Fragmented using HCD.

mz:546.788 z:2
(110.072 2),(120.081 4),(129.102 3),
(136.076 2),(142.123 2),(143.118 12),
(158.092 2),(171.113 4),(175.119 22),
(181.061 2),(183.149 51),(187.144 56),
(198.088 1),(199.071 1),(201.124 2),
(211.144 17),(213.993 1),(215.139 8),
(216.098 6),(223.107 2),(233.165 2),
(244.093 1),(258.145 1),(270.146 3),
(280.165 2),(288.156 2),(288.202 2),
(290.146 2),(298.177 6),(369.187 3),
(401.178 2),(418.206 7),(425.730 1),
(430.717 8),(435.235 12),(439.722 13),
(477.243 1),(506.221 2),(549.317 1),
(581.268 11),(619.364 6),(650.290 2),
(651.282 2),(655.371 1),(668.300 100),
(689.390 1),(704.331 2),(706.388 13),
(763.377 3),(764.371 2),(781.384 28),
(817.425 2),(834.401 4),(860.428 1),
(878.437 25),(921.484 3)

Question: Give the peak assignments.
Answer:
* 136.08 = immonium Y
* 158.09 = y1-NH3
* 175.12 = y1
* 183.15 = internal-LP-CO
* 187.14 = a2
* 201.12 = internal-LS
* 211.14 = internal-LP
* 215.14 = b2
* 216.10 = internal-QD-CO
* 244.09 = internal-QD
* 280.17 = internal-PLS-H2O
* 290.15 = y2
* 298.18 = internal-PLS
* 401.18 = y3-NH3
* 418.21 = y3
* 430.72 = y7-H2O++
* 439.72 = y7++
* 581.27 = y4
* 650.29 = y5-H2O
* 668.30 = y5
* 763.38 = y6-H2O
* 781.38 = y6
* 860.43 = y7-H2O
* 878.44 = y7

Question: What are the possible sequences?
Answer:
- TLPLSYQDR [near certain]

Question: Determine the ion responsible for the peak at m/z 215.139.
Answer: The peak at m/z 215.139 is assigned to b2, which represents the first 2 residues (TL), charge 1+.

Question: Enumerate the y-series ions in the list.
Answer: y1, y2, y3, y4, y5, y6 and y7.